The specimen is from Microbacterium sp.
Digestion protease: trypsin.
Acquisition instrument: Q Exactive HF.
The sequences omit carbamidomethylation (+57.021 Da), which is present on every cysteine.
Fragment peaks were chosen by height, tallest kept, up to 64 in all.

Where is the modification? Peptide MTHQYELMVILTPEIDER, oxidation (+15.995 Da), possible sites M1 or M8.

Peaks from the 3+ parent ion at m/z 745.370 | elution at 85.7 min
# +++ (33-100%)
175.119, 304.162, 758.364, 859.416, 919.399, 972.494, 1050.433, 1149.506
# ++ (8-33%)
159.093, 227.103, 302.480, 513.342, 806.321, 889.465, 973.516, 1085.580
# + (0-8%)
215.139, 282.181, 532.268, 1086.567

ion(s): b6 at 806.321 and b7 at 919.399 | fits: M1 | does not fit: M8. Modification site M1, peptide M(ox)THQYELMVILTPEIDER.

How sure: fairly confident
Ions assigned: y6 (758.36); y2 (304.16); b7 (919.40); y1 (175.12); y7 (859.42); b8 (1050.43); y8 (972.49); b9 (1149.51); y9 (1085.58); b6 (806.32); PE internal (227.10); LT internal (215.14); y4 (532.27)